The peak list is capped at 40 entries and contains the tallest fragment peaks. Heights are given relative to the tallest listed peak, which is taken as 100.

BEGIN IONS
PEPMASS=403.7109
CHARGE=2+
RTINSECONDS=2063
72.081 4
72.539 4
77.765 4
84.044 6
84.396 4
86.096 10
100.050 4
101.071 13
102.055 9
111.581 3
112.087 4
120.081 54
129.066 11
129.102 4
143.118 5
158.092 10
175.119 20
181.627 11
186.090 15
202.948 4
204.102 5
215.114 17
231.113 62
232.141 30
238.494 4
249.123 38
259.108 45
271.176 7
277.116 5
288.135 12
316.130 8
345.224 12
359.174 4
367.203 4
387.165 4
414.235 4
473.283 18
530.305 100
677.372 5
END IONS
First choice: EFGAGIGR
Assignment confidence: very high
PTMs: none
Precursor error: -1.2 ppm
Share of listed intensity explained: 72%
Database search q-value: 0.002
Specificity: one end was not made by the enzyme
Residues the ladder does not order: A4-G5
Fragment annotation: 84.044 E-H2O immonium, 86.096 L/I immonium, 101.071 internal-GA-CO, 102.055 a1, 112.087 R-NH3 immonium, 120.081 F immonium, 129.066 internal-GA, 158.092 y1-NH3, 175.119 y1, 215.114 y2-NH3, 232.141 y2, 249.123 a2, 259.108 b2-H2O, 277.116 b2, 316.130 b3-H2O, 345.224 y3, 387.165 b4-H2O, 473.283 y5, 530.305 y6, 677.372 y7

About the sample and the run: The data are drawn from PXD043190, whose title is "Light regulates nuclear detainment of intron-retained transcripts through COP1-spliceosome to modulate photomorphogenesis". Material from Arabidopsis thaliana was analysed. Recorded for this sample: genotype: DCS1 overexpression (YFP tag); treatment: immunoprecipitation bait DCS1 (YFP tag). The enzyme used for digestion was trypsin. How were the spectra acquired? On Orbitrap Fusion, using HCD.